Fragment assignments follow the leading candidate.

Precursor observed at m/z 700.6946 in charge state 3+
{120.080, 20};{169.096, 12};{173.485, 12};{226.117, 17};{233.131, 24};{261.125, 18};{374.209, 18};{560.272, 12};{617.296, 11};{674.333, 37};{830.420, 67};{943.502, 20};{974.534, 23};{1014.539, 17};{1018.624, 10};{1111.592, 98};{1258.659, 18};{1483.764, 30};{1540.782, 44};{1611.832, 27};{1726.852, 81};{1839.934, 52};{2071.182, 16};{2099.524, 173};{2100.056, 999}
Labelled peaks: 2100.06: precursor+; 1111.59: y11+; 1726.85: y17+; 830.42: y8+; 1839.93: y18+; 1540.78: y15+; 674.33: y6+; 1483.76: b15+; 1611.83: y16+; 233.13: a2+; 120.08: imm(F); 943.50: y9+; 261.13: b2+; 1258.66: y12+; 374.21: b3+; 1014.54: y10+; 226.12: internal AGP; 560.27: b5+; 617.30: b6+
What it could be:
1) M(ox)LLDAGPQFPAIGVGSFARH | confident, 99%
Molecular formula: C95H146N26O26S; Calculated monoisotopic mass: 2099.0622 Da; Bonds covered: 12 of 19; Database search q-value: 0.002; Source protein: Zinc finger protein ZIC 2 (ZIC2, O95409)

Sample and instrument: Source species: Homo sapiens. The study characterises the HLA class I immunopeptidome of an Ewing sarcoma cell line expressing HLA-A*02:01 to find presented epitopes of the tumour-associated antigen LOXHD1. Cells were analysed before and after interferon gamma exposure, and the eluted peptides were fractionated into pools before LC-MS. Sample conditions: run type: fraction series; strain: SK-N-MC expressing HLA-A*02:01; material: cells; health: Ewing sarcoma; treatment: untreated; extract: HLA class I peptides (bb7.2 immunoprecipitation); fraction: 2. Enzyme field: none; sample not digested. The measurements were made on Orbitrap Fusion.